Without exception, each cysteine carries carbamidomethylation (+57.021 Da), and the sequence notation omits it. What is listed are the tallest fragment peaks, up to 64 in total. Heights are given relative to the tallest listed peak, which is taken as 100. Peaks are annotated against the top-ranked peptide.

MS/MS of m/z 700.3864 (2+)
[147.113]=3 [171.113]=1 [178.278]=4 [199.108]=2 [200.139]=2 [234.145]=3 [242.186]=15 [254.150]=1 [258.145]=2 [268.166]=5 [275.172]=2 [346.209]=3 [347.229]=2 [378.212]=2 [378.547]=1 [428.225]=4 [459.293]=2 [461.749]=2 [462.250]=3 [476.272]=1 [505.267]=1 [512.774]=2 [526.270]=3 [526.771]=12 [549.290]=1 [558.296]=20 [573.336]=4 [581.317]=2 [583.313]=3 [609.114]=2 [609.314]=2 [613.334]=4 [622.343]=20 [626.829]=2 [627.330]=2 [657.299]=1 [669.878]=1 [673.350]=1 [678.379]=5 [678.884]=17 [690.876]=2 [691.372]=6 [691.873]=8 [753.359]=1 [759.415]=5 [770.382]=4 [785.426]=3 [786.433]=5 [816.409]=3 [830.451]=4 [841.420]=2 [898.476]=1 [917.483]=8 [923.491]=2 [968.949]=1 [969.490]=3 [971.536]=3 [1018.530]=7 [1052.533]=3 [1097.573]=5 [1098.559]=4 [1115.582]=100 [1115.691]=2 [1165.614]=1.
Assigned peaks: 147.113 y_1 +K | 275.172 y_2 +Q | 346.209 y_3 +A | 459.293 y_4 +L | 573.336 y_5 +N | 759.415 y_6 +W | 830.451 y_7 +A | 917.483 y_8 +S | 1018.530 y_9 +T | 1115.582 y_10 +P | 558.296 y_10^2 | 622.343 y_11^2 +K | 627.330 b_11^2 | 258.145 y_2-NH3 | 1097.573 y_10-H2O | 1098.559 y_10-NH3 | 549.290 y_10-H2O^2 | 613.334 y_11-H2O^2 | 268.166 b_2-NH3 | 691.873 precursor-NH3^2 | 171.113 int PT-CO | 199.108 int PT | 657.299 int PTSAWN
Possible identities:
1) (+43.01)-IKPTSAWNLAQK [highly likely]
Modified residues: carbamylation on the N-terminus
Theoretical neutral mass: 1398.7619 Da
Precursor mass error: -2.6 ppm
Share of listed intensity explained: 61%
Cleavages seen: 11 of 11
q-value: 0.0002
From protein: PMS1 protein homolog 1 (PMS1, P54277)
Species: Homo sapiens
Neutral mass: 1398.758 Da
Stretches of unproven order: none

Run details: Species in the dataset: Homo sapiens and Mus musculus. Conditions of this sample: genotype: JMJD5 wild type. The proteins had been digested by trypsin. Setup: Orbitrap Fusion Lumos, HCD.